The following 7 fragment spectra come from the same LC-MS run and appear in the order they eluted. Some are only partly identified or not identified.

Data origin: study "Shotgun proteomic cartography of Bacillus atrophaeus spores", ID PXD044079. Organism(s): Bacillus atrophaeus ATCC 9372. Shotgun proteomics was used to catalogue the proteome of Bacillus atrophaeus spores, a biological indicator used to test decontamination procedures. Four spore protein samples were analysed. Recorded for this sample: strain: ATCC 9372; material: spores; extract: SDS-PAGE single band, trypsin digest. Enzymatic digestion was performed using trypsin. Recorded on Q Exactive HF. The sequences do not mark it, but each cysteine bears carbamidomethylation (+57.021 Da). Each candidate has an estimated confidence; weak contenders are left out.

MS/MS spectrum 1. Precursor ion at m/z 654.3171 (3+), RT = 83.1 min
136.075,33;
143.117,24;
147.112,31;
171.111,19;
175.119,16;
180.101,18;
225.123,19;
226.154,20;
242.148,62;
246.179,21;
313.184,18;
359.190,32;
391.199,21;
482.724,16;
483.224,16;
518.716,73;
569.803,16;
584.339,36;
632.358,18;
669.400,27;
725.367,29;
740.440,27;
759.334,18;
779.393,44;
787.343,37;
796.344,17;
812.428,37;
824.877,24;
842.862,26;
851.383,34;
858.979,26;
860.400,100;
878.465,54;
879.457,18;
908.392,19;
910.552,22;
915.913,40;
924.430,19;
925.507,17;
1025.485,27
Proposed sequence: LQALEQAEDLPMPKPDK plus a calcium ion in place of two protons (+37.947 Da), site not determined, 0.90
Protein's organism: Bacillus atrophaeus | Neutral mass: 1959.929 Da
Interpreted peaks: y1 147.11 | y3 359.19 | y3++ 180.10 | y5 584.34 | y7 812.43 | y8 925.51 | y14++ 824.88 | y15++ 860.40 | y16++ 924.43 | b2 242.15 | b3 313.18 | y13-H2O++ 759.33 | y15-H2O++ 851.38 | y16-NH3++ 915.91 | b2-NH3 225.12 | internal PK 226.15

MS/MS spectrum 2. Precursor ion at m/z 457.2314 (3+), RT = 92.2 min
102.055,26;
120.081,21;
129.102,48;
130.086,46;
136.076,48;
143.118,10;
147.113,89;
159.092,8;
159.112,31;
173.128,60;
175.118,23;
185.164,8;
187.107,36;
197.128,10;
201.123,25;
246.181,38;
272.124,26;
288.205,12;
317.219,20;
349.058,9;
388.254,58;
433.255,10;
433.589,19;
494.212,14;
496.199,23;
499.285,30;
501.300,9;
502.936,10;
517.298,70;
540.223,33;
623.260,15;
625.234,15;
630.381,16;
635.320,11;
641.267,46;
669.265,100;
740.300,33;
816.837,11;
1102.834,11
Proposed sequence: VSITDEAIEAAVK + an aluminium ion in place of three protons (+23.958 Da) (site open), 0.90
Protein's organism: Bacillus atrophaeus | Neutral mass: 1368.672 Da
Interpreted peaks: y1 147.11 | y2 246.18 | y3 317.22 | y3++ 159.11 | y4 388.25 | y5 517.30 | y6 630.38 | b2 187.11 | b5 540.22 | b6 669.27 | b7 740.30 | y1-H2O 129.10 | y1-NH3 130.09 | y5-H2O 499.29 | a6 641.27 | internal SI-CO 173.13 | internal SI 201.12 | internal EAA 272.12 | imm E 102.06

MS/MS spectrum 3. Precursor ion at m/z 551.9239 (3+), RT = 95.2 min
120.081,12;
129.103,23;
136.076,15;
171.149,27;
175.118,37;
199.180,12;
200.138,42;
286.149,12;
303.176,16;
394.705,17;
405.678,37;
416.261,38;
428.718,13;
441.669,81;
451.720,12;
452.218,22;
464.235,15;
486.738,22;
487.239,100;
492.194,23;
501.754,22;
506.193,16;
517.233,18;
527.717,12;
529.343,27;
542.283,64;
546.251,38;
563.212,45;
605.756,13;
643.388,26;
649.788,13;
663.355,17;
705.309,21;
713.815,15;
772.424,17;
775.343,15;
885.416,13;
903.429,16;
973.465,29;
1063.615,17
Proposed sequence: NLQIMEDENLIQR and a calcium ion in place of two protons (+37.947 Da), position not fixed by the fragments, 0.90
Protein's organism: Bacillus atrophaeus | Neutral mass: 1652.750 Da
Interpreted peaks: y1 175.12 | y2 303.18 | y3 416.26 | y4 529.34 | y5 643.39 | y6 772.42 | y10++ 649.79 | y11++ 713.82 | y2-NH3 286.15 | y11-NH3++ 705.31 | a2 200.14 | p-NH3+++ 546.25

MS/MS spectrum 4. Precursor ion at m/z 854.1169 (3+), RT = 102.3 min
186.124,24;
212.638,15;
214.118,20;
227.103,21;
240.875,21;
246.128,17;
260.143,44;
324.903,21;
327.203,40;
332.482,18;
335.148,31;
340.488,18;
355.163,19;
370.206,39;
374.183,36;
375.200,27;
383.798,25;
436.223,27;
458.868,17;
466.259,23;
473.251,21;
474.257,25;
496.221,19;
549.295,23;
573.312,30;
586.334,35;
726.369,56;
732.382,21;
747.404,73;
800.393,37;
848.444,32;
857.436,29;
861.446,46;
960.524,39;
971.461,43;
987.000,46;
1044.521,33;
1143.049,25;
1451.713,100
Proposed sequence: MKNVLFINFPAEGHVNPTLGMTK isolated at M+2, 0.90
Calculated mass: 2557.3185 Da | Intensity explained: 53% | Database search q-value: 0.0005 | Protein's organism: Bacillus atrophaeus | Neutral mass: 2559.329 Da (M+2 peak) | Order taken from the database: M1-K2, F6-N8, P10-G13, H14-V15, P17-L19, G20-K23
Interpreted peaks: y4 436.22 | y7 747.40 | y8 861.45 | y10++ 549.30 | y14 1451.71 | y14++ 726.37 | y18++ 987.00 | b2 260.14 | b3 374.18 | b4 473.25 | b5 586.33 | b8 960.52 | internal NV-CO 186.12 | internal NV 214.12 | internal NVL 327.20 | internal FIN 375.20

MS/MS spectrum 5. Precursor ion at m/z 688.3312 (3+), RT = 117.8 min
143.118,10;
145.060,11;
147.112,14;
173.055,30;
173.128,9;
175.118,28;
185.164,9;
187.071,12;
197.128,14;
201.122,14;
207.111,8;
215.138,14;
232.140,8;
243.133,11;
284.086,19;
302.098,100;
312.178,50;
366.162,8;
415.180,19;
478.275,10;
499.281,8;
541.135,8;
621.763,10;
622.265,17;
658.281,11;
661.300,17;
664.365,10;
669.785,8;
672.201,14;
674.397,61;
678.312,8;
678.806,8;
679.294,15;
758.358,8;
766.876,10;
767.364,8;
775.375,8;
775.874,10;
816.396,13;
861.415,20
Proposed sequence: no confident match
Neutral mass: 2061.972 Da

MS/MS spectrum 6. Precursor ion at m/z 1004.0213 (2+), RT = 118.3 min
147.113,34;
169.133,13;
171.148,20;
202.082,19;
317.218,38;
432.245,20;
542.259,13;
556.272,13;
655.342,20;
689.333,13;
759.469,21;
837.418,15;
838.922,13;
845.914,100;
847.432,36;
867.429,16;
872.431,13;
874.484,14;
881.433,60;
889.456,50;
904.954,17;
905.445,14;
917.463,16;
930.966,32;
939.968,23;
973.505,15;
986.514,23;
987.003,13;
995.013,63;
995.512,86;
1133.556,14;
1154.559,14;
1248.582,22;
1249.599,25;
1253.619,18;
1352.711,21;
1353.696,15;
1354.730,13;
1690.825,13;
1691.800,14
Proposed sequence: VVDNNIVVLEDLTLDAVK plus a calcium ion in place of two protons (+37.947 Da), site not determined, 0.90
Protein's organism: Bacillus atrophaeus | Neutral mass: 2006.028 Da
Interpreted peaks: y1 147.11 | y3 317.22 | y4 432.25 | y7 759.47 | y8 874.48 | y10 1154.56 | y11 1253.62 | y12 1352.71 | y15++ 847.43 | y16++ 904.95 | b5 542.26 | b6 655.34 | b10 1133.56 | b11 1248.58 | b15 1690.83 | y15-NH3++ 838.92 | a2 171.15 | p-H2O++ 995.01 | p-NH3++ 995.51

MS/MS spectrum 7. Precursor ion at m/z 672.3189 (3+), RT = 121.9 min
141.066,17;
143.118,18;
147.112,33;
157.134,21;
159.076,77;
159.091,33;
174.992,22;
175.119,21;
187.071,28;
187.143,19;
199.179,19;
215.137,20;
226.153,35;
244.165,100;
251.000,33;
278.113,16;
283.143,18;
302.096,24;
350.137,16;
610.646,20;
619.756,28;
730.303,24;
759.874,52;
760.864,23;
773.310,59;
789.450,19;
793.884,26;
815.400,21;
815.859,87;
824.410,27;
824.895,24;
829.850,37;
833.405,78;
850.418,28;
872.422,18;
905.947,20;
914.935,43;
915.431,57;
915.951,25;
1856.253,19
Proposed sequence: unknown
Neutral mass: 2013.935 Da